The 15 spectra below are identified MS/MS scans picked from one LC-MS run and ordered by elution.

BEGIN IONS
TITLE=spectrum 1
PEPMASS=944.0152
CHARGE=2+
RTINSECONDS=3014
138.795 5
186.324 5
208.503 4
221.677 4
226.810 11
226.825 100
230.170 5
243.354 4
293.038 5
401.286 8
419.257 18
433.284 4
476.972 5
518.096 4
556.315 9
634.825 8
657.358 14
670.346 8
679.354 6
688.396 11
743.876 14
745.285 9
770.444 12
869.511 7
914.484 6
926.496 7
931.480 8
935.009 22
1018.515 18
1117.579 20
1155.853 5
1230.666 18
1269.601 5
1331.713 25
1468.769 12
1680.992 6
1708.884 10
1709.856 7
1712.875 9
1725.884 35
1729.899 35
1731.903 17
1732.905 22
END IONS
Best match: [TMTpro]-NHTIVSNESAEIIR 99%
Calculated mass: 1886.0182 Da; Mass error: -1.3 ppm
Ions assigned: y3 (401.286), y6 (688.396), y8 (931.480), y9 (1018.515), y10 (1117.579), y11 (1230.666), y12 (1331.713), y13 (1468.769), b1 (419.257), b2 (556.315), b3 (657.358), b4 (770.444), b5 (869.511), b10^2+ (679.354), b11^2+ (743.876), b9-H2O^2+ (634.825), b10-H2O^2+ (670.346), precursor-H2O^2+ (935.009)

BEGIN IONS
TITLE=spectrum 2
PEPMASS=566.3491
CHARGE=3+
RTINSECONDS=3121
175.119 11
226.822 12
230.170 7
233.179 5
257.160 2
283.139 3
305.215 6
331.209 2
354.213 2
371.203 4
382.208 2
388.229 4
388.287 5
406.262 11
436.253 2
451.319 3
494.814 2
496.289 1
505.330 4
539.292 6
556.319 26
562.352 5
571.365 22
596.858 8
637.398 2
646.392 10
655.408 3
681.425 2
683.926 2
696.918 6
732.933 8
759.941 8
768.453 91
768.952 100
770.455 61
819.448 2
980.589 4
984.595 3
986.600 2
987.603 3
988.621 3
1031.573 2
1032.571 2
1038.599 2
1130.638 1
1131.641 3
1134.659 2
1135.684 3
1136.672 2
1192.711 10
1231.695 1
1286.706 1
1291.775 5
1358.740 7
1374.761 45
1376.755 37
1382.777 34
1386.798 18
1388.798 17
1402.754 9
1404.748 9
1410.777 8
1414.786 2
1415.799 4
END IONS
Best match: [TMTpro]-TVGFK[TMTpro]PAGGVR 99%
Calculated mass: 1696.0281 Da; Mass error: -1.6 ppm
Ions assigned: y1 (175.119), y3 (331.209), y4 (388.229), y6 (556.319), y7 (988.621), y7^2+ (494.814), y8 (1135.684), y9 (1192.711), y9^2+ (596.858), y10 (1291.775), y10^2+ (646.392), b1 (406.262), b2 (505.330), b3 (562.352), b5^2+ (571.365), b7^2+ (655.408), b8^2+ (683.926), y2-NH3 (257.160), y4-NH3 (371.203), y6-NH3 (539.292), PAGG internal (283.139), PAGGV internal (382.208), GFK[TMTpro] internal (637.398), whole tag (305.215)

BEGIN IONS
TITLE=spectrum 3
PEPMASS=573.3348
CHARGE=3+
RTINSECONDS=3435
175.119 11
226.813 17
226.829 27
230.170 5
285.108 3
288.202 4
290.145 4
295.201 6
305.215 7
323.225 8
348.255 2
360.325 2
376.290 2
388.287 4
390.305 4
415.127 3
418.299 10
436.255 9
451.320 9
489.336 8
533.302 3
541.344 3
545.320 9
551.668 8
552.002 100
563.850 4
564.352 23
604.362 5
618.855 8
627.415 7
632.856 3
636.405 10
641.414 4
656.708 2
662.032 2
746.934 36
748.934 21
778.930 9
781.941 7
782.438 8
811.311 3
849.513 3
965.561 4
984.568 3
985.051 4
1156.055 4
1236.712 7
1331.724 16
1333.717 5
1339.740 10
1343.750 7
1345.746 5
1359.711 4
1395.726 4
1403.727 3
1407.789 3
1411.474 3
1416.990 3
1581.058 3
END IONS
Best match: [TMTpro]-IAFVNK[TMTpro]M[Oxidation]DR 90%
Calculated mass: 1716.9842 Da; Mass error: -1.0 ppm
Ions assigned: y1 (175.119), y2 (290.145), b1 (418.299), b2 (489.336), b3 (636.405), b5 (849.513), b6^2+ (641.414), a1 (390.305), precursor-CH4SO^3+ (552.002), whole tag (305.215)

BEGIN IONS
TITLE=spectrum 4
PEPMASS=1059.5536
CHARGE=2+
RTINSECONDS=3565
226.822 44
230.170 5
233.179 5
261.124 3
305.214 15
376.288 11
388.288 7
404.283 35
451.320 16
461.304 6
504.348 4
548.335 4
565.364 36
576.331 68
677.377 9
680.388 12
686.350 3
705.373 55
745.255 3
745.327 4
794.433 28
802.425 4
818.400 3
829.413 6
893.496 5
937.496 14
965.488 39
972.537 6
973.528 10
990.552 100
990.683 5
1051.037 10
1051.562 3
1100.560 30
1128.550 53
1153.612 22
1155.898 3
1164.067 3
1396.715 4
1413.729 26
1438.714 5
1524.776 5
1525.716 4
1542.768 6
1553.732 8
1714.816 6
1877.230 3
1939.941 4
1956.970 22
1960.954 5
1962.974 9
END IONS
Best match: [TMTpro]-VGDEPYYPVNDNK[TMTpro] 99%
Calculated mass: 2117.0926 Da; Mass error: +0.0 ppm
Ions assigned: y1 (451.320), y2 (565.364), y3 (680.388), y4 (794.433), y5 (893.496), y6 (990.552), y7 (1153.612), y9 (1413.729), y10 (1542.768), y11^2+ (829.413), y12 (1714.816), b1 (404.283), b2 (461.304), b3 (576.331), b4 (705.373), b5 (802.425), b6 (965.488), b7 (1128.550), b10 (1438.714), b11 (1553.732), y6-H2O (972.537), y6-NH3 (973.528), y9-NH3 (1396.715), y10-H2O (1524.776), a1 (376.288), a3 (548.335), a4 (677.377), a6 (937.496), a7 (1100.560), precursor-NH3^2+ (1051.037), PY internal (261.124), whole tag (305.214)

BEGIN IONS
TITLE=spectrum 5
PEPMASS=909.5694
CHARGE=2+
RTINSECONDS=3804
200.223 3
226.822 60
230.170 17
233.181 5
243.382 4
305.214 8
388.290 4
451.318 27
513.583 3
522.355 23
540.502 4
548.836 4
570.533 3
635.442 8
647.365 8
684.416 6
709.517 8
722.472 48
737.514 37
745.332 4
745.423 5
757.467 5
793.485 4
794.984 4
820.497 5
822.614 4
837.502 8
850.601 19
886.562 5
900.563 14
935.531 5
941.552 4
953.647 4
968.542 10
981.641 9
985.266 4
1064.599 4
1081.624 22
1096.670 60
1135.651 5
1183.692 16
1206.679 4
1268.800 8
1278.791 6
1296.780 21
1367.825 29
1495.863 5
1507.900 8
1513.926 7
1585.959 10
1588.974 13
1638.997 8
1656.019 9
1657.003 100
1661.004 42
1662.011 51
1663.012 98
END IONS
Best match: [TMTpro]-K[TMTpro]LMDSIAK[TMTpro] 99%
Calculated mass: 1817.1266 Da; Mass error: -1.3 ppm
Ions assigned: y1 (451.318), y2 (522.355), y3 (635.442), y4 (722.472), y5 (837.502), y6 (968.542), y7 (1081.624), b1 (737.514), b2 (850.601), b3 (981.641), b4 (1096.670), b4^2+ (548.836), b5 (1183.692), b6 (1296.780), b7 (1367.825), b7^2+ (684.416), y7-NH3 (1064.599), b6-H2O (1278.791), a1 (709.517), a2 (822.614), a3 (953.647), precursor-H2O^2+ (900.563), whole tag (305.214)

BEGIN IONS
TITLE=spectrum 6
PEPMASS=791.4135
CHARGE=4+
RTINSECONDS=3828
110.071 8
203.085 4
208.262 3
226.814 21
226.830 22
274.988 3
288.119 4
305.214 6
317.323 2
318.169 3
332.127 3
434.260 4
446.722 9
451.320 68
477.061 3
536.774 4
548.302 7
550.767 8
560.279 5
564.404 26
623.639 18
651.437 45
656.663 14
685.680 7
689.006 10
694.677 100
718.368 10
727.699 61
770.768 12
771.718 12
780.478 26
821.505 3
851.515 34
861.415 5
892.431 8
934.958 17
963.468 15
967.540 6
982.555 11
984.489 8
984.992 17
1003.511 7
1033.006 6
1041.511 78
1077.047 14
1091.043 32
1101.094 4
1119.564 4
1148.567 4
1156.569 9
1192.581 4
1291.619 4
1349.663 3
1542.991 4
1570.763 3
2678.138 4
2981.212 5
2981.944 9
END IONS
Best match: [TMTpro]-ENSQEAHEAIRPSDVNVMAESLK[TMTpro] 99%
Calculated mass: 3161.6272 Da; Mass error: -0.7 ppm
Ions assigned: y1 (451.320), y2 (564.404), y3 (651.437), y4 (780.478), y5 (851.515), y6 (982.555), y15^2+ (967.540), b1 (434.260), b2 (548.302), b5 (892.431), b6 (963.468), b7^2+ (550.767), b14^2+ (934.958), b14^3+ (623.639), b15^2+ (984.489), b15^3+ (656.663), b16^2+ (1041.511), b16^3+ (694.677), b17^2+ (1091.043), b17^3+ (727.699), b18^2+ (1156.569), b16-NH3^2+ (1033.006), b21-NH3^2+ (1291.619), MA internal (203.085), AES internal (288.119), MAE internal (332.127), H immonium (110.071), whole tag (305.214), b15^2+ M+1 (984.992)

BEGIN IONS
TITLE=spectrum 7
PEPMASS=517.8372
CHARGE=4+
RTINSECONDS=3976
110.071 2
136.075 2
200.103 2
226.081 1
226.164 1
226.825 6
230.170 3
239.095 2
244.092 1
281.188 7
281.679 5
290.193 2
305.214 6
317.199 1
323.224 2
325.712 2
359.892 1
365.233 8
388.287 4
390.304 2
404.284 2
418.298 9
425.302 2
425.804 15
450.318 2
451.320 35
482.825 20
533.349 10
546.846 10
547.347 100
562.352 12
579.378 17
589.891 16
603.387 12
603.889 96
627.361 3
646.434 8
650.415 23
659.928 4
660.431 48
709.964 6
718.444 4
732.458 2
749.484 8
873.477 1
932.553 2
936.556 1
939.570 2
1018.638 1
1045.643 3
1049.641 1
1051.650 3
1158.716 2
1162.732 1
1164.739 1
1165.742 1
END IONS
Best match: [TMTpro]-LK[TMTpro]NELIVAQK[TMTpro] 99%
Calculated mass: 2067.3237 Da; Mass error: -2.0 ppm
Ions assigned: y1 (451.320), y1^2+ (226.164), y2 (579.378), y2^2+ (290.193), y3 (650.415), y3^2+ (325.712), y4 (749.484), b1 (418.298), b2^2+ (425.804), b3^2+ (482.825), b4^2+ (547.347), b5^2+ (603.889), b6^2+ (660.431), b7^2+ (709.964), y2-NH3 (562.352), y2-NH3^2+ (281.679), y3-NH3^2+ (317.199), y4-NH3 (732.458), a1 (390.304), AQ internal (200.103), NE-H2O internal (226.081), NE internal (244.092), whole tag (305.214)

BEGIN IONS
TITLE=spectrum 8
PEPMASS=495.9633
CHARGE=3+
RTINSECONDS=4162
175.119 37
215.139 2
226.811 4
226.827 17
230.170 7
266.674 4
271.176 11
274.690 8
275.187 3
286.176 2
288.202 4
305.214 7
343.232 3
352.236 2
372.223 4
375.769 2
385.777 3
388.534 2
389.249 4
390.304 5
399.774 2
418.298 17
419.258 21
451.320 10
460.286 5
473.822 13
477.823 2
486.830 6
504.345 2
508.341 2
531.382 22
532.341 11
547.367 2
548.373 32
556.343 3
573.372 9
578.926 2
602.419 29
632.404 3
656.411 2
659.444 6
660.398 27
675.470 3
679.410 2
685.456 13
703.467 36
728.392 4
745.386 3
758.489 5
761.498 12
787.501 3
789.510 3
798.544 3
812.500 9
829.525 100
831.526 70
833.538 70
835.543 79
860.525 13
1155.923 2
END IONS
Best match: [TMTpro]-NLQFMPK[TMTpro] 90%
Calculated mass: 1484.8671 Da; Mass error: +0.7 ppm
Ions assigned: y1 (451.320), y2 (548.373), y2^2+ (274.690), y3 (679.410), b1 (419.258), b2 (532.341), b3 (660.398), a2 (504.345), a3 (632.404), whole tag (305.214)

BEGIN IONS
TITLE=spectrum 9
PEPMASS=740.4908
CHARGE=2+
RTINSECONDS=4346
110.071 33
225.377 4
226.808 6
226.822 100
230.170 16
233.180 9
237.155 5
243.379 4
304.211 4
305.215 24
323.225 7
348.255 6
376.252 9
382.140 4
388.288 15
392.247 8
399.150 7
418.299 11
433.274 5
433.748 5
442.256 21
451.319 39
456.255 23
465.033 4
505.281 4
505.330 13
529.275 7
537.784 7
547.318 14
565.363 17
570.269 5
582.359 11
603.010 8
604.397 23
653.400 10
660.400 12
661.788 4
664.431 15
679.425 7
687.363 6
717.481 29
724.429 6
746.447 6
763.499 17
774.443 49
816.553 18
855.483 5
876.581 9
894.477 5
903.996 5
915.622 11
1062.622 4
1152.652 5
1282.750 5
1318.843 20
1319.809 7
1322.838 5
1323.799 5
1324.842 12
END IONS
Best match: [TMTpro]-SLVIVVNK[TMTpro] 99%
Calculated mass: 1478.9681 Da; Mass error: -0.7 ppm
Ions assigned: y1 (451.319), y2 (565.363), y3 (664.431), y4 (763.499), y5 (876.581), b1 (392.247), b2 (505.330), b3 (604.397), b4 (717.481), b5 (816.553), b6 (915.622), whole tag (305.215)

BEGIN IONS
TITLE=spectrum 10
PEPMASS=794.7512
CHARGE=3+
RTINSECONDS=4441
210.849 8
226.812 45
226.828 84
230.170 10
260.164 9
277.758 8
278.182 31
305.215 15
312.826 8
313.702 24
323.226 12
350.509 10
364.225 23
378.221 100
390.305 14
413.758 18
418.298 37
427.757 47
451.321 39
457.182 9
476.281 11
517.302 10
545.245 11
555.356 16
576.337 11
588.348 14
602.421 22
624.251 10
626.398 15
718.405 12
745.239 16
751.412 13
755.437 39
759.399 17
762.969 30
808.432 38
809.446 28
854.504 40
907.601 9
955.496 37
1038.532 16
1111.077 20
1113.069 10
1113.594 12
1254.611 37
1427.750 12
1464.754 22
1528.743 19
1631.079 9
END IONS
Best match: [TMTpro]-IHAEVPLSEM[Oxidation]FGYATQLR 99%
Calculated mass: 2381.2374 Da; Mass error: -2.4 ppm
Ions assigned: y4 (517.302), y5 (588.348), y6 (751.412), y7 (808.432), y8 (955.496), y13 (1528.743), b1 (418.298), b2 (555.356), b2^2+ (278.182), b3 (626.398), b3^2+ (313.702), b4 (755.437), b4^2+ (378.221), b5 (854.504), b5^2+ (427.757), b6^2+ (476.281), b8^2+ (576.337), b10 (1427.750), y9-CH4SO (1038.532), y11-CH4SO (1254.611), y13-CH4SO (1464.754), a1 (390.305), whole tag (305.215)

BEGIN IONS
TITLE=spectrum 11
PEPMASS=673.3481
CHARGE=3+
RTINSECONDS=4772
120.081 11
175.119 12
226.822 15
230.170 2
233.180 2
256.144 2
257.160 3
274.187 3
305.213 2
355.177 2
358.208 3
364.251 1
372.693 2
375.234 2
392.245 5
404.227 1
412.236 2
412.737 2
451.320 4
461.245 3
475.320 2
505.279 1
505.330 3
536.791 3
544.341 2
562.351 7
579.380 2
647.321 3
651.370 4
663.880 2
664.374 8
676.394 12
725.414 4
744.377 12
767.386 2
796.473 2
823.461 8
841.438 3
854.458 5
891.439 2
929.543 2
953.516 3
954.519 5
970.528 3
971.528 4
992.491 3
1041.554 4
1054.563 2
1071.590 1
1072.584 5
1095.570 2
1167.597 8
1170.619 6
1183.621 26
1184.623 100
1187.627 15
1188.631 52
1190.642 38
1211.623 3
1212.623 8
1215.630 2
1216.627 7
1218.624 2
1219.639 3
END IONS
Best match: [TMTpro]-GISYETATFPWAASGR 90%
Calculated mass: 2017.0230 Da; Mass error: -0.3 ppm
Ions assigned: y1 (175.119), y5 (461.245), y6 (647.321), y7 (744.377), y7^2+ (372.693), y8 (891.439), y9 (992.491), b2 (475.320), b3 (562.351), b4 (725.414), b5 (854.458), b3-H2O (544.341), F immonium (120.081), whole tag (305.213)
Probably co-isolated: [TMTpro]-SLGNFFTVR (2+), giving y2 (274.187), y3 (375.234), b2 (505.330), b4 (676.394), b5 (823.461), y8 (953.516), b6 (970.528)

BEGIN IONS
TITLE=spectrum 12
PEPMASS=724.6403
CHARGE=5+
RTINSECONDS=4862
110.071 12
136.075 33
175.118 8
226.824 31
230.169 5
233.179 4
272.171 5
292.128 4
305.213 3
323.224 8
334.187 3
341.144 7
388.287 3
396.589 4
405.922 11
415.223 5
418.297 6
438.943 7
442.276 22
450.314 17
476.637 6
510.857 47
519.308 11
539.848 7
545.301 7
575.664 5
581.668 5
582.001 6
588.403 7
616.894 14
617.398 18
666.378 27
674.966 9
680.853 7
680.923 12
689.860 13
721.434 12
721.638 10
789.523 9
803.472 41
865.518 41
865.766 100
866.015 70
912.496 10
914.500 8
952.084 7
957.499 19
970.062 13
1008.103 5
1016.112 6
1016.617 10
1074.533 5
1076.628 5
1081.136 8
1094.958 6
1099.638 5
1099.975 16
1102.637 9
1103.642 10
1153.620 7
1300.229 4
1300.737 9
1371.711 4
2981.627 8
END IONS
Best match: [TMTpro]-LGIK[TMTpro]PDQVEQYYIDK[TMTpro]VPLK[TMTpro]R 90%
Calculated mass: 3618.1655 Da; Mass error: -0.1 ppm
Ions assigned: y1 (175.118), y6^2+ (674.966), y6^3+ (450.314), y10^2+ (952.084), y11^2+ (1016.112), y16^2+ (1300.229), b1 (418.297), b3 (588.403), b4^2+ (510.857), b6^2+ (616.894), b7^2+ (680.923), PDQ internal (341.144), Y immonium (136.075), whole tag (305.213), b6^2+ M+1 (617.398), y11^2+ M+1 (1016.617), y16^2+ M+1 (1300.737)

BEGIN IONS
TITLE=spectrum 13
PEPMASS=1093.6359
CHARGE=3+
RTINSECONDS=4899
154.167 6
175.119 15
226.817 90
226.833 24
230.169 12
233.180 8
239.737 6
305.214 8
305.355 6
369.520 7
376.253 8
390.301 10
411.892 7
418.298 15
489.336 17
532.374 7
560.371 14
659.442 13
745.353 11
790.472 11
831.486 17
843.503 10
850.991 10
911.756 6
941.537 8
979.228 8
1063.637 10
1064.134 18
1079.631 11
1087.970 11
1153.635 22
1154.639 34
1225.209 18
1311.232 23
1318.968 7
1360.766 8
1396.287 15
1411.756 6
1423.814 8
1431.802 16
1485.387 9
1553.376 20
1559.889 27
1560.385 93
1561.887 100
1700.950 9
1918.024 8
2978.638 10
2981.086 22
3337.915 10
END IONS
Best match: [TMTpro]-LAAVGDK[TMTpro]VTDK[TMTpro]DYFGTGLGIAVR 90%
Calculated mass: 3277.8856 Da; Mass error: +0.1 ppm
Ions assigned: y1 (175.119), y9 (843.503), y11 (1153.635), y13 (1700.950), y13^2+ (850.991), b1 (418.298), b2 (489.336), b3 (560.371), b4 (659.442), b6 (831.486), b12^2+ (1063.637), b10-NH3 (1561.887), a1 (390.301), a3 (532.374), precursor-NH3^3+ (1087.970), whole tag (305.214), b12^2+ M+1 (1064.134)

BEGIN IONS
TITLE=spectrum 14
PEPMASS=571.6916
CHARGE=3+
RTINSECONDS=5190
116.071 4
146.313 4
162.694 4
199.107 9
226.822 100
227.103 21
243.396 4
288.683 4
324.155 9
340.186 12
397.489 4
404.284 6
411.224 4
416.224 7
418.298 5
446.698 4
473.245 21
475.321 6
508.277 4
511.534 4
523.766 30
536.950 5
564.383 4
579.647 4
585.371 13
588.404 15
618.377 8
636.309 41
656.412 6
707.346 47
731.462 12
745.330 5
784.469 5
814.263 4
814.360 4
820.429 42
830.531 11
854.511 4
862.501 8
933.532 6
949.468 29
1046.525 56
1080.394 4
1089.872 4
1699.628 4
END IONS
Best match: [TMTpro]-LGLIEVQAPILSR 90%
Calculated mass: 1712.0521 Da; Mass error: +0.5 ppm
Ions assigned: y5 (585.371), y6 (656.412), y7 (784.469), b1 (418.298), b2 (475.321), b3 (588.404), b5 (830.531)

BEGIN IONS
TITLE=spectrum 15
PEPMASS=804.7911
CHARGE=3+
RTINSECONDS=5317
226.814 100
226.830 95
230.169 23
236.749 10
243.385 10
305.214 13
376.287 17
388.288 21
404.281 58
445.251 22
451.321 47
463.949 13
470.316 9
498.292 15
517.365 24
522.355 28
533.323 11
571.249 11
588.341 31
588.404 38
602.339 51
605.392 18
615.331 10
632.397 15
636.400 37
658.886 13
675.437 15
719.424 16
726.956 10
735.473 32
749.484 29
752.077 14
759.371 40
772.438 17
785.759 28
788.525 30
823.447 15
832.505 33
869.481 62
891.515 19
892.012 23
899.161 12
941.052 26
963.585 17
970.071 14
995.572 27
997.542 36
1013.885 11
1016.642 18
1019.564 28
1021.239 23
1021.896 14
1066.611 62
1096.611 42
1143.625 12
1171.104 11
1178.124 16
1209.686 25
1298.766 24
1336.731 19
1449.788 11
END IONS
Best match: [TMTpro]-EVVSLYAHLVQPVLDAQAR 85% / [TMTpro]-VEVSLYAHLVQPVLDAQAR 10%
Calculated mass: 2411.3497 Da; Mass error: +0.7 ppm
Ions assigned for the first candidate: y4 (445.251), y7 (772.438), y8 (869.481), y9 (997.542), y10 (1096.611), y11 (1209.686), b2 (533.323), b3 (632.397), b4 (719.424), b5 (832.505), b6 (995.572), b7 (1066.611), b8^2+ (602.339), b9^2+ (658.886), whole tag (305.214)

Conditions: Protease used: trypsin. Note that the instrument was Orbitrap Fusion Lumos.